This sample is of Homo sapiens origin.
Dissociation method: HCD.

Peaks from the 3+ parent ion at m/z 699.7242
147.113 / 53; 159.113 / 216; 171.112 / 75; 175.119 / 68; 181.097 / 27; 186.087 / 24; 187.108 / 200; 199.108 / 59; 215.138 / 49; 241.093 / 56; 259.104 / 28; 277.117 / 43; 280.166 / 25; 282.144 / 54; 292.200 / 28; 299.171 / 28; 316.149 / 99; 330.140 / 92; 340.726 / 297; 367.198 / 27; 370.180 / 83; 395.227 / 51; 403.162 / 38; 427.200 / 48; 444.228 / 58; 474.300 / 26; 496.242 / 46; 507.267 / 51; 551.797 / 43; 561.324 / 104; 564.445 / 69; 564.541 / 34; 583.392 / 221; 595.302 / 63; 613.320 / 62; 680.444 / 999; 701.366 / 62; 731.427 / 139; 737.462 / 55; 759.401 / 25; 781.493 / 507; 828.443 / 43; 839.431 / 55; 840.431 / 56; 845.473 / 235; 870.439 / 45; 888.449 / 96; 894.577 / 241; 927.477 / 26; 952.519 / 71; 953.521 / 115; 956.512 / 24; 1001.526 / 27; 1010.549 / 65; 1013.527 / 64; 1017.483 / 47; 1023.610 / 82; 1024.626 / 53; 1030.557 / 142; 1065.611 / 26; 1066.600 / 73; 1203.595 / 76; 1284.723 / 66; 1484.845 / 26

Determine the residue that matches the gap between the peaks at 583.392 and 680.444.
The gap is 97.052, which matches proline (P), residue mass 97.053.

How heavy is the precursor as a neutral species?
2096.151 Da, calculated as (m/z − 1.00728) × 3.

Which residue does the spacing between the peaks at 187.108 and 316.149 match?
Here the gap is 129.041, a match for glutamine (Q) with deamidation with its residue mass of 129.043.

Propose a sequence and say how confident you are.
SVQ(+0.98)PTVSLGGFEITPPVVLR (confident, 99%)

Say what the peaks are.
175.12 (y1), 583.39 (y5), 292.20 (y5^2+), 680.44 (y6), 340.73 (y6^2+), 781.49 (y7), 894.58 (y8), 1023.61 (y9), 1284.72 (y12), 1484.85 (y14), 187.11 (b2), 316.15 (b3), 613.32 (b6), 927.48 (b10), 1203.60 (b12), 496.24 (b5-18), 595.30 (b6-18), 159.11 (a2), 171.11 (internal LG), 181.10 (internal PT-18), 199.11 (internal PT), 215.14 (internal IT), 277.12 (internal FE), 395.23 (internal TPPV)

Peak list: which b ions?
b2, b3, b6, b10 and b12.

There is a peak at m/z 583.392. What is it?
That peak, m/z 583.392, is y5: the last 5 residues (PVVLR), charge 1+.

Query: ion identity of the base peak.
The m/z 680.444 peak is y6, meaning the last 6 residues (PPVVLR), charge 1+.

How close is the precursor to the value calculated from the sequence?
Expected m/z 699.7245; deviation -0.5 ppm.